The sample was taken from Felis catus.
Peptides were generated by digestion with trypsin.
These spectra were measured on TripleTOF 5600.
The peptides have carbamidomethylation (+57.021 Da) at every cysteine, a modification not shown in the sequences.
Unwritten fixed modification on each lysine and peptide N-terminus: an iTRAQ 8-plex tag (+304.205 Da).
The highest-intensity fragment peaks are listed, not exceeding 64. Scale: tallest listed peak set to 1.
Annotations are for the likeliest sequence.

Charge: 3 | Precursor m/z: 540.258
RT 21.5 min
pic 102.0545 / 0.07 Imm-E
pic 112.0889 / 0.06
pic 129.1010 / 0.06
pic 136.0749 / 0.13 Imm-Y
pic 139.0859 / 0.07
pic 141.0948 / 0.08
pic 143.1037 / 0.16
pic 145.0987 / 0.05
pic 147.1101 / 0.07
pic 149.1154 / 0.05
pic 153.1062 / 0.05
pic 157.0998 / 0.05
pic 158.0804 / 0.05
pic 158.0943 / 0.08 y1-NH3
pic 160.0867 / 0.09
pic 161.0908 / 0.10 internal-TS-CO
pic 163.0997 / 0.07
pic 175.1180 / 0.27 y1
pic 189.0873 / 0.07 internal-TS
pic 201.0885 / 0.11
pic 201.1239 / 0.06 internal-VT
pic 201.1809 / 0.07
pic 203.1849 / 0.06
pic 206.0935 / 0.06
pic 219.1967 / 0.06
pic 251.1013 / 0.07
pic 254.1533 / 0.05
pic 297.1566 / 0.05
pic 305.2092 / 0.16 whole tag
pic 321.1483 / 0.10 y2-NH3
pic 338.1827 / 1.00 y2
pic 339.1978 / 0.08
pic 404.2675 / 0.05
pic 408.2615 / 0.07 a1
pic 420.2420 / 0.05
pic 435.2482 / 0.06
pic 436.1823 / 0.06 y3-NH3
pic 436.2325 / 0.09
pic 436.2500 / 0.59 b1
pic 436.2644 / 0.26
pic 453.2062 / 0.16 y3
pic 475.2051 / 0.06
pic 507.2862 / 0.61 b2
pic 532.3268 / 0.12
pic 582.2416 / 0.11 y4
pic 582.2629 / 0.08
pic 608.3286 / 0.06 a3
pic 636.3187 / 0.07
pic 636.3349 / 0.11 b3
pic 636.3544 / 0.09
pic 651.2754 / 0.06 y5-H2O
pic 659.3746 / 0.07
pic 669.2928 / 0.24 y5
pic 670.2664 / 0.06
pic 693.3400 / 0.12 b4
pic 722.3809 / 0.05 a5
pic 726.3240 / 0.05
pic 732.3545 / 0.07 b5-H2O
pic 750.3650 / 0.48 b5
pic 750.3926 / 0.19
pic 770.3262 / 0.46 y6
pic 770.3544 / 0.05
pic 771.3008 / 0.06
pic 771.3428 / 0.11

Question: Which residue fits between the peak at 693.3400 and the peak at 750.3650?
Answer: That is a gap of 57.0250, so it matches glycine (G) (residue mass 57.0215).

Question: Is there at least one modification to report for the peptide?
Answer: No.

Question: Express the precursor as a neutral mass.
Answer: (m/z − 1.00728) × 3 = 1617.752 Da.

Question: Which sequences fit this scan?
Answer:
#1 MAEGGVTSEDYR (0.99)

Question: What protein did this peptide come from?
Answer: ubiquitinyl hydrolase 1 (A0ABI7XV82), residues 48 to 59; number of other genes with the same peptide: 4.

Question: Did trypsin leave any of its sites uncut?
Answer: Zero missed sites.